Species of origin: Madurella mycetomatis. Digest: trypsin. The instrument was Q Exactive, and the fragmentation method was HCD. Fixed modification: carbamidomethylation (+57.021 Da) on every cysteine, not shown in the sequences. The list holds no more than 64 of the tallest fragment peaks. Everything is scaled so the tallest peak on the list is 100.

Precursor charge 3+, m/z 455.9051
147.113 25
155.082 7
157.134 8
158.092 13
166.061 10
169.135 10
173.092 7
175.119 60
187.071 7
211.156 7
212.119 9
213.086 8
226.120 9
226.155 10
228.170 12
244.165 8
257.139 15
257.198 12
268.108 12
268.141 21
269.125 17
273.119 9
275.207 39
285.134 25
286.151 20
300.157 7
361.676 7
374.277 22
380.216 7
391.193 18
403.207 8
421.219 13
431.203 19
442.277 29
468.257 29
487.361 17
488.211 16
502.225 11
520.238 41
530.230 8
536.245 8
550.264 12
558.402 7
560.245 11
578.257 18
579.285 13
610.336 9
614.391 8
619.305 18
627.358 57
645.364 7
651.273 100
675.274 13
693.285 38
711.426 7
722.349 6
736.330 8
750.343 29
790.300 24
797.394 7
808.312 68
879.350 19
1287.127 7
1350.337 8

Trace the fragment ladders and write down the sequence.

Precursor: m/z 455.9051; charge: 3+; neutral mass: 1364.693 Da.

Here is the y series, read from the C-terminus and starting from water plus a proton (19.018):
y1 147.113: +128.095 = K
y2 275.207: +128.094 = K
y3 374.277: +99.070 = V
y4 487.361: +113.084 = L/I
y5 558.402: +71.041 = A
MH+ minus the last y ion: 807.30 = residues not identified by this step

b-ion series, N-terminus onward, starting at 1.007 (a proton):
b2 286.151: +285.144 = a gap, perhaps E + R, or V + W
b4 578.257: +292.106 = a gap, perhaps E + Y
b5 693.285: +115.028 = D
b6 808.312: +115.027 = D
b7 879.350: +71.038 = A

That gives [gap 285.144][gap 292.106]DDALVKK; these steps do not settle the rest. L = Leu or Ile.

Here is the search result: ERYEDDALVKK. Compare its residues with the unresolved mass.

ER accounts for the 285.144 gap (calc. 285.144).
YE accounts for the 292.106 gap (calc. 292.106).
Total: 1364.694 Da calculated, 1364.693 Da from the precursor.

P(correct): 99%
Annotation: 147.113: y1, 257.198: y2-H2O, 268.141: b2-H2O, 269.125: b2-NH3, 275.207: y2, 286.151: b2, 300.157: internal DAL, 374.277: y3, 421.219: a3, 431.203: b3-H2O, 487.361: y4, 488.211: b8-NH3++, 550.264: a4, 558.402: y5, 560.245: b4-H2O, 578.257: b4, 675.274: b5-H2O, 693.285: b5, 790.300: b6-H2O, 808.312: b6, 879.350: b7